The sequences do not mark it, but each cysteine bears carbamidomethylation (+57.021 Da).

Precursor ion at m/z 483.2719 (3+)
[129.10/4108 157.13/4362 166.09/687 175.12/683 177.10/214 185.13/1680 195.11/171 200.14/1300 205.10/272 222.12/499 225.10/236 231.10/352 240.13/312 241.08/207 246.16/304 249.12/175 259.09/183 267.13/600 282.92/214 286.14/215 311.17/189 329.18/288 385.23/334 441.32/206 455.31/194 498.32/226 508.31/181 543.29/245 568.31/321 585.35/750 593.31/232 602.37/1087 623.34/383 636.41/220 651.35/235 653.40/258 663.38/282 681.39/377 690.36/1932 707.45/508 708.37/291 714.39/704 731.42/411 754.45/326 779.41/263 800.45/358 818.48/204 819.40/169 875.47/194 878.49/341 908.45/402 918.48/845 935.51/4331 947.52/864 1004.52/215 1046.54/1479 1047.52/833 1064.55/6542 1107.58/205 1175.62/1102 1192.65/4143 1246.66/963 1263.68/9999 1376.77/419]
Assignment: ARAIAKEGFESIR (confidence 0.35); alternatively AKENSQSSKRKGK (confidence 0.05)
Different peptides fit this precursor.
Precursor neutral mass: 1446.794 Da
Ions assigned, assuming the first:
[129.10/4108[?] 157.13/4362[?] 166.09/687[?] 175.12/683[y1] 177.10/214[?] 185.13/1680[?] 195.11/171[?] 200.14/1300[?] 205.10/272[?] 222.12/499[?] 225.10/236[?] 231.10/352[?] 240.13/312[?] 241.08/207[?] 246.16/304[?] 249.12/175[?] 259.09/183[?] 267.13/600[?] 282.92/214[?] 286.14/215[?] 311.17/189[?] 329.18/288[?] 385.23/334[?] 441.32/206[?] 455.31/194[?] 498.32/226[?] 508.31/181[?] 543.29/245[?] 568.31/321[?] 585.35/750[?] 593.31/232[?] 602.37/1087[?] 623.34/383[?] 636.41/220[?] 651.35/235[y5] 653.40/258[?] 663.38/282[?] 681.39/377[?] 690.36/1932[y6-H2O] 707.45/508[?] 708.37/291[y6] 714.39/704[?] 731.42/411[?] 754.45/326[?] 779.41/263[?] 800.45/358[?] 818.48/204[?] 819.40/169[y7-H2O] 875.47/194[?] 878.49/341[?] 908.45/402[?] 918.48/845[?] 935.51/4331[?] 947.52/864[?] 1004.52/215[?] 1046.54/1479[?] 1047.52/833[?] 1064.55/6542[?] 1107.58/205[?] 1175.62/1102[?] 1192.65/4143[?] 1246.66/963[?] 1263.68/9999[?] 1376.77/419[y12]]

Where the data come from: This sample is of Caenorhabditis elegans origin. The sample: strain: syp-4::ha(ie29); gfp::cosa-1(meIs8); genotype: HA-tagged SYP-4, GFP-tagged COSA-1; material: meiotic nuclei from germline; time: young adult (48 hours after L1); medium: peptone-enriched nematode growth medium with E. coli OP50; treatment: bait: anti-HA antibody (SYP-4::HA); extract: anti-HA immunoprecipitation, in-gel digestion. Protease used: chymotrypsin.